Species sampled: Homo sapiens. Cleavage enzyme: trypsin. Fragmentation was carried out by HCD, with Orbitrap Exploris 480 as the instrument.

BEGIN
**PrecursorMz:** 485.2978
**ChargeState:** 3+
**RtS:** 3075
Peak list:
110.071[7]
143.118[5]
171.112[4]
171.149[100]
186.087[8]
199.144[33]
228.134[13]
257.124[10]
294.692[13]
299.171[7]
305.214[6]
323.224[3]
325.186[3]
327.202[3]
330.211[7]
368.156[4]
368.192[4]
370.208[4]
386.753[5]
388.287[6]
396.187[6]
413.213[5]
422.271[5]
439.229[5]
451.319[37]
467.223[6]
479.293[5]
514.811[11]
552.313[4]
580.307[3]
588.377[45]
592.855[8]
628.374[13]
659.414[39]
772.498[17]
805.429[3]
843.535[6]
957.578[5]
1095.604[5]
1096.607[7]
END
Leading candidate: VVAGVANALAHK(+304.21)
Probability: 99%
Formula: C59[13C]7H113N17[15N]2O17
Monoisotopic mass: 1452.8737 Da
Precursor mass error: -1.5 ppm
Matched intensity: 87%
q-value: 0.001
Observed mass: 1452.872 Da
Explained peaks:
* 451.319 = y1
* 588.377 = y2
* 294.692 = y2^2
* 659.414 = y3
* 330.211 = y3^2
* 772.498 = y4
* 386.753 = y4^2
* 843.535 = y5
* 422.271 = y5^2
* 957.578 = y6
* 479.293 = y6^2
* 514.811 = y7^2
* 592.855 = y9^2
* 628.374 = y10^2
* 199.144 = b2
* 327.202 = b4
* 171.149 = a2
* 143.118 = VA-CO internal
* 171.112 = VA internal
* 186.087 = AN internal
* 228.134 = VAG internal
* 257.124 = ANA internal
* 299.171 = NAL internal
* 370.208 = ANAL internal
* 110.071 = immonium H
* 305.214 = cleaved tag